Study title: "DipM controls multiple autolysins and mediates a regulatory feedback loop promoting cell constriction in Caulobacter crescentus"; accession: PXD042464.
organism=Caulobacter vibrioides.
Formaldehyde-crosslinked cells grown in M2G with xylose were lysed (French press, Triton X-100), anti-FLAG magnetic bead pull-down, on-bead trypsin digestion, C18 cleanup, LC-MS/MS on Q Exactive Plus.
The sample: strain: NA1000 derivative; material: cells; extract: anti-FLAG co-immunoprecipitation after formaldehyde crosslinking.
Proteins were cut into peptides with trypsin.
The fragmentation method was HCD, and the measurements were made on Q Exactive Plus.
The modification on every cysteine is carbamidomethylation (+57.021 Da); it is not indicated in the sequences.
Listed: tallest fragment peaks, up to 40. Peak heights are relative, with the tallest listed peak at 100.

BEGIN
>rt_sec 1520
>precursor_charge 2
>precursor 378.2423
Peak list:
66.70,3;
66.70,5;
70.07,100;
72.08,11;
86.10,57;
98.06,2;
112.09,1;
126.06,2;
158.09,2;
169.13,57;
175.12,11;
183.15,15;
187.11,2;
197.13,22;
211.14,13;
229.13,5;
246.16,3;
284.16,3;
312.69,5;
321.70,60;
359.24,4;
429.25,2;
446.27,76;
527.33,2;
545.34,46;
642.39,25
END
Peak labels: 175.12: y1 +R | 246.16: y2 +A | 359.24: y3 +I | 446.27: y4 +S | 545.34: y5 +V | 642.39: y6 +P | 321.70: y6^2 | 211.14: b2 +LP | 158.09: y1-NH3 | 229.13: y2-NH3 | 429.25: y4-NH3 | 527.33: y5-H2O | 312.69: y6-H2O^2 | 183.15: a2 | 169.13: int(PV-CO) | 187.11: int(VS) | 197.13: int(PV) | 284.16: int(PVS) | 70.07: imm. P | 72.08: imm. V | 86.10: imm. L/I | 112.09: imm. R-NH3
Rank 1: LPVSIAR
Confidence in the match: 99%
Calculated mass: 754.4701 Da; Error: -0.1 ppm; Intensity explained: 98%; Backbone bonds with an ion: 6 of 6; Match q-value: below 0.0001; Protein: beta-glucosidase (CCNA_03149, A0A0H3CBJ4); Position in protein: 647-653; Organism: Caulobacter vibrioides